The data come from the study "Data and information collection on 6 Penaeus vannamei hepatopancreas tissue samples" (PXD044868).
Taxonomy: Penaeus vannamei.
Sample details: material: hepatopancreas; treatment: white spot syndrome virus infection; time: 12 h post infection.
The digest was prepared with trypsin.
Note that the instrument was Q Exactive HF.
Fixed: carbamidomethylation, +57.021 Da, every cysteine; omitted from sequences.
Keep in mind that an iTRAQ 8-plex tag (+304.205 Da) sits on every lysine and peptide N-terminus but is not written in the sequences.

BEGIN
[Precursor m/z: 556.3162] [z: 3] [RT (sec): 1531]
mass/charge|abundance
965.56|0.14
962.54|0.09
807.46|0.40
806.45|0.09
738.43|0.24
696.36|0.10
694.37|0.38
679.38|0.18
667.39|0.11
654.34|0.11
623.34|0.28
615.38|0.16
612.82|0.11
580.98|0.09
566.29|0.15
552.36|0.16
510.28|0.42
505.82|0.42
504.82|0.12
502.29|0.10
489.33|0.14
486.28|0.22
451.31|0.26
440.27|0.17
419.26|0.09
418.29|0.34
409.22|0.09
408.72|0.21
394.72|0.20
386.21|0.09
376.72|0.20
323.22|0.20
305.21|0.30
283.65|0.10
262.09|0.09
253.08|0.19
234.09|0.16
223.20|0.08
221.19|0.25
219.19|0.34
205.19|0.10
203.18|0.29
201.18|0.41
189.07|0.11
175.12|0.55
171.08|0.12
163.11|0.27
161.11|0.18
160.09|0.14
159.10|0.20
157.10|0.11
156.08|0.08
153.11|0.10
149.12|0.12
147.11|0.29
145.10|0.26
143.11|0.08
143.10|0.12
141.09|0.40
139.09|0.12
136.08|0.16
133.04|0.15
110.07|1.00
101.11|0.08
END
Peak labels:
| m/z | ion |
|---|---|
| 451.31 | y1+ |
| 552.36 | y2+ |
| 667.39 | y3+ |
| 738.43 | y4+ |
| 419.26 | b1+ |
| 566.29 | b2+ |
| 408.72 | b4++ |
| 486.28 | y6-NH3++ |
| 502.29 | b2-CH4SO+ |
| 615.38 | b3-CH4SO+ |
| 110.07 | H immonium |
Assignment: NM[Oxidation]IHIADTK
Estimated confidence: almost certain, 99%
Mods: oxidation on M2 | Elemental formula: C58[13C]14H123N19[15N]2O21S | Precursor mass error: -3.9 ppm | Intensity explained: 21% | Bonds covered: 7 of 8 | Source protein: Eukaryotic translation initiation factor 3 subunit L (C7M84_009769, A0A3R7PHG7) | Species: Penaeus vannamei | Precursor neutral mass: 1665.927 Da | Stretches of unproven order: I3-H4